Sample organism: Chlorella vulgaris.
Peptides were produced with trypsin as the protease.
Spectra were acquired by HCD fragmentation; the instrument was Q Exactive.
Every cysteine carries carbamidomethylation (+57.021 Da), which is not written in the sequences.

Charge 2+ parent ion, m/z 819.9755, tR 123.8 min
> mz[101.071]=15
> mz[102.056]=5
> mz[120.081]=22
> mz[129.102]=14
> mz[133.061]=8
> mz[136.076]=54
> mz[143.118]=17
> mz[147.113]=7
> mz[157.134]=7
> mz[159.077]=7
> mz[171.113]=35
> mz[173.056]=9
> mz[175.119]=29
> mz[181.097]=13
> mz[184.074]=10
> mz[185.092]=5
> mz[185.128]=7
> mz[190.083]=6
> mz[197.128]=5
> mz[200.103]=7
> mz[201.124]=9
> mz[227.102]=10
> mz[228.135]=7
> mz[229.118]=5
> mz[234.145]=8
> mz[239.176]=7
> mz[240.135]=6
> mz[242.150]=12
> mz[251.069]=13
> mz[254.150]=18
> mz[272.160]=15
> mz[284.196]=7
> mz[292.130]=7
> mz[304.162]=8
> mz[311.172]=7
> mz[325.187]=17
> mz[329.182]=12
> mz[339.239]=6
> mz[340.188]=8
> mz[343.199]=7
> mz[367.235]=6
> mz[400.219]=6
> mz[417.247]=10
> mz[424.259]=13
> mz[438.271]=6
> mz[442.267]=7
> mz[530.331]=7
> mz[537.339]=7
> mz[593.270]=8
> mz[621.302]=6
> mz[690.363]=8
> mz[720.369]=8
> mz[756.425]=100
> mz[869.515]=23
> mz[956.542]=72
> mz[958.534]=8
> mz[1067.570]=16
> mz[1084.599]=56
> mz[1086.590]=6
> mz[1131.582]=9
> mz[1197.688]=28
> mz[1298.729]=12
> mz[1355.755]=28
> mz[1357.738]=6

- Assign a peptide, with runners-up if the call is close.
  VALGTLQSLPEIIER, probability 99%

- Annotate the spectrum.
  175.119 = y1, 304.162 = y2, 417.247 = y3, 530.331 = y4, 756.425 = y6, 869.515 = y7, 956.542 = y8, 1084.599 = y9, 1197.688 = y10, 1298.729 = y11, 1355.755 = y12, 171.113 = b2, 284.196 = b3, 442.267 = b5, 400.219 = y3-NH3, 1067.570 = y9-NH3, 424.259 = b5-H2O, 537.339 = b6-H2O, 143.118 = a2, 157.134 = internal-AL-CO, 159.077 = internal-GT, 185.128 = internal-AL, 201.124 = internal-SL, 227.102 = internal-PE, 242.150 = internal-LQ, 254.150 = internal-LGT-H2O, 272.160 = internal-LGT, 311.172 = internal-LQS-H2O, 325.187 = internal-TLQ-H2O, 329.182 = internal-LQS, 340.188 = internal-LPE, 343.199 = internal-TLQ, 101.071 = imm Q, 102.056 = imm E

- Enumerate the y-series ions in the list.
  y1, y2, y3, y4, y6, y7, y8, y9, y10, y11 and y12.